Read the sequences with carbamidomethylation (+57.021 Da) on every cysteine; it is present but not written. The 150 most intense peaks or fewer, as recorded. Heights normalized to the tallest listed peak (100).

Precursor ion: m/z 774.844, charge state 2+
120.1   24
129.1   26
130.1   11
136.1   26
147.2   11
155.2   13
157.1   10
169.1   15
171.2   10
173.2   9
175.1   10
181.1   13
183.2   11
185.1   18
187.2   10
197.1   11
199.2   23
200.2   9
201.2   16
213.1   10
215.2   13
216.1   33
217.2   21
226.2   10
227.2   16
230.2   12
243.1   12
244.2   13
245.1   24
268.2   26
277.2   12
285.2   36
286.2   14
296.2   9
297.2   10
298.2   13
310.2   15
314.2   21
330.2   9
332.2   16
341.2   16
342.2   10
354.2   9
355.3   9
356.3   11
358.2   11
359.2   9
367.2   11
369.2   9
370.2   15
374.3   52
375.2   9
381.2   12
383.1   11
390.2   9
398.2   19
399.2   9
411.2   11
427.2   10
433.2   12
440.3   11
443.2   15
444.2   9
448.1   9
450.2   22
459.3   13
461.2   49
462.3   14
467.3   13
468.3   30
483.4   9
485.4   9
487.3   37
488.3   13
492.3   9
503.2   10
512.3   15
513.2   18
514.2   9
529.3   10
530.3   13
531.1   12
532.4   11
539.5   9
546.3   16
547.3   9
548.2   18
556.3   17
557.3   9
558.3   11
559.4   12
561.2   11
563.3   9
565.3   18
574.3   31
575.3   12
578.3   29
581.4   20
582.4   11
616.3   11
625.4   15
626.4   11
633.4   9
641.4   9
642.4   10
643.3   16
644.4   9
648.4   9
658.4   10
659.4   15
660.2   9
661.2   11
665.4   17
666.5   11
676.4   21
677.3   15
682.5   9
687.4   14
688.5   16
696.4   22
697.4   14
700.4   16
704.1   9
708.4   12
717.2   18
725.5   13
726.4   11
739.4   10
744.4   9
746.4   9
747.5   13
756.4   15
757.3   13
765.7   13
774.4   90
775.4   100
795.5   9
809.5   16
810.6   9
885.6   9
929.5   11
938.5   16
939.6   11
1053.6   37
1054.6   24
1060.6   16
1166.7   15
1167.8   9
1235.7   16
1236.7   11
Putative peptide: SQS(ph)IDEIDIGTYK 0.90 or S(ph)QSIDEIDIGTYK 0.05
Modifications: phosphorylation on S3; Chemical formula: C63H102N15O28P; Monoisotopic mass: 1547.6756 Da; Backbone bonds with an ion: 11 of 12; Protein's organism: Homo sapiens; Measured neutral mass: 1547.673 Da; Order not shown by the fragments: S1-Q2
Labelled peaks (first sequence):
- 129.1: y1-H2O
- 136.1: imm(Y)
- 147.2: y1
- 216.1: b2
- 285.2: b3-H3PO4
- 310.2: y2
- 383.1: b3
- 398.2: b4-H3PO4
- 411.2: y3
- 468.3: y4
- 513.2: b5-H3PO4
- 581.4: y5
- 642.4: b6-H3PO4
- 696.4: y6
- 809.5: y7
- 810.6: y7 13C
- 938.5: y8
- 939.6: y8 13C
- 1053.6: y9
- 1054.6: y9 13C
- 1166.7: y10
- 1167.8: y10 13C
- 1235.7: y11-H3PO4
- 1236.7: y11-H3PO4 13C

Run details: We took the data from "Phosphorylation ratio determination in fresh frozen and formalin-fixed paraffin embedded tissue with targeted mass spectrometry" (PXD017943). Biological source: Homo sapiens. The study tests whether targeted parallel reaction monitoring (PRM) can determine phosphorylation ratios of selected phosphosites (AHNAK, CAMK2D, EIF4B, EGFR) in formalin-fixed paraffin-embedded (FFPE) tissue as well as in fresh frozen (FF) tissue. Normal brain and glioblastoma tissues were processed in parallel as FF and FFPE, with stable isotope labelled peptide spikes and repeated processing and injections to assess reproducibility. Recorded for this sample: material: fresh frozen brain tissue; clinical group: normal brain. Spectra from Orbitrap Fusion Lumos. Fragment tolerance: 0.5 m/z.